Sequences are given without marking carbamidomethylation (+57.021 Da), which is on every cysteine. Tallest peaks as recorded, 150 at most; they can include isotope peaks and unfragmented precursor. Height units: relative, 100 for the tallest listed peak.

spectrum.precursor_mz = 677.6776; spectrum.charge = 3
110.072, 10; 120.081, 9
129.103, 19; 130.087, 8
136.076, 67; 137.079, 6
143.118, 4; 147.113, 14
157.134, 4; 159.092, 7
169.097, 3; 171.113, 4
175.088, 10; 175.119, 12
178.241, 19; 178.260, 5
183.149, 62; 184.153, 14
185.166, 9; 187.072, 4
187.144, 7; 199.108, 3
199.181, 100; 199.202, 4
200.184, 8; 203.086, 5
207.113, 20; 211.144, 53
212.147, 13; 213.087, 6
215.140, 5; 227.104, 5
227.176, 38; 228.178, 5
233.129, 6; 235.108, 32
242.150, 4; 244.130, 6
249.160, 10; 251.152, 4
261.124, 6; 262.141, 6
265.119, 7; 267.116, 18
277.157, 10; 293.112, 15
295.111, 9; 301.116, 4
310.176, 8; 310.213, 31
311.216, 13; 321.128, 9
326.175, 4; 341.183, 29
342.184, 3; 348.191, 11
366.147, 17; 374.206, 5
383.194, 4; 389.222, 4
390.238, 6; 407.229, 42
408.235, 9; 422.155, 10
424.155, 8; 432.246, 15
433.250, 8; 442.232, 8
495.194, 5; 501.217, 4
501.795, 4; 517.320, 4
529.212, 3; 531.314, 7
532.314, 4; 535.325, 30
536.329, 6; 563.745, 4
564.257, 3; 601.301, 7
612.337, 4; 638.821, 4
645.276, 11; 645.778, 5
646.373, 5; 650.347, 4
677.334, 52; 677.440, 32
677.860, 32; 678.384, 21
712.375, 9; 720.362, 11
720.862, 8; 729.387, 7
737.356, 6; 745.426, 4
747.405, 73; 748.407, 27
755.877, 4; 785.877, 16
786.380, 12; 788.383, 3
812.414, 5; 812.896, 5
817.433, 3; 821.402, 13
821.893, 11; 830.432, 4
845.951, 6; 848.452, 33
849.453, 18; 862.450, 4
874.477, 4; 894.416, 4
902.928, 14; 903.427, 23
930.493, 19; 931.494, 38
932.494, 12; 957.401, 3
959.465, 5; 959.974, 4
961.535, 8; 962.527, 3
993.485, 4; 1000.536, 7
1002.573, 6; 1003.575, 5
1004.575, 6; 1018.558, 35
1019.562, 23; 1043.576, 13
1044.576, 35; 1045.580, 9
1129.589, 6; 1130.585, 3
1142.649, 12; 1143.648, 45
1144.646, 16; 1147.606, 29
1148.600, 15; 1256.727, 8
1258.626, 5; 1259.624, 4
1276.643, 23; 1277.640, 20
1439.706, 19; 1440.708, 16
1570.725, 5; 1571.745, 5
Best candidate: ILYAMYEEGLTPDKPYK (0.99)
Modified residues: none; Elemental formula: C95H143N19O28S; Calculated monoisotopic mass: 2030.0071 Da; Error: +1.9 ppm; Bonds covered: 16 of 16; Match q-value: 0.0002; Order taken from the database: none
Identified fragments: 129.103 [y1-H2O] | 130.087 [y1-NH3] | 136.076 [imm Y] | 137.079 [imm Y isotope] | 143.118 [internal GL-CO] | 147.113 [y1] | 171.113 [internal GL] | 175.088 [internal AM-CO] | 187.072 [internal EG] | 187.144 [internal LT-CO] | 199.108 [internal TP] | 199.181 [a2] | 200.184 [a2 isotope] | 203.086 [internal AM] | 207.113 [internal YA-CO] | 213.087 [internal PD] | 215.140 [internal LT] | 227.176 [b2] | 228.178 [b2 isotope] | 233.129 [internal PY-CO] | 235.108 [internal YA] | 244.130 [internal DK] | 249.160 [internal LY-CO] | 261.124 [internal PY] | 265.119 [internal YE-CO] | 267.116 [internal MY-CO] | 277.157 [internal LY] | 293.112 [internal YE] | 295.111 [internal MY] | 310.176 [y2] | 341.183 [internal PDK] | 342.184 [internal PDK isotope] | 348.191 [internal LYA] | 366.147 [internal YAM] | 374.206 [y6 2+] | 390.238 [b3] | 407.229 [y3] | 408.235 [y3 isotope] | 422.155 [internal YEE] | 424.155 [internal MYE] | 442.232 [internal TPDK] | 495.194 [internal AMYE] | 529.212 [internal YAMY] | 535.325 [y4] | 536.329 [y4 isotope] | 601.301 [internal PDKPY] | 638.821 [y11 2+] | 650.347 [y5] | 720.362 [y12 2+] | 720.862 [y12 2+ isotope] | 729.387 [y6-H2O] | 747.405 [y6] | 748.407 [y6 isotope] | 785.877 [y13 2+] | 786.380 [y13 2+ isotope] | 812.896 [b14 2+] | 821.402 [y14 2+] | 848.452 [y7] | 849.453 [y7 isotope] | 894.416 [y15-NH3 2+] | 902.928 [y15 2+] | 903.427 [y15 2+ isotope] | 959.465 [y16 2+] | 959.974 [y16 2+ isotope] | 961.535 [y8] | 1018.558 [y9] | 1019.562 [y9 isotope] | 1129.589 [y10-H2O] | 1130.585 [y10-H2O isotope] | 1147.606 [y10] | 1148.600 [y10 isotope] | 1258.626 [y11-H2O] | 1259.624 [y11-H2O isotope] | 1276.643 [y11] | 1277.640 [y11 isotope] | 1439.706 [y12] | 1440.708 [y12 isotope]

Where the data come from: Taxonomy: Moorella thermoacetica ATCC 39073. Proteomics of the Moorella thermoacetica-CdS photosynthetic biohybrid system, aiming to clarify electron transport, CO2 fixation and energy production. The sample: strain: ATCC 39073. Protein digestion was performed with trypsin. Instrument: Orbitrap Fusion Lumos, HCD.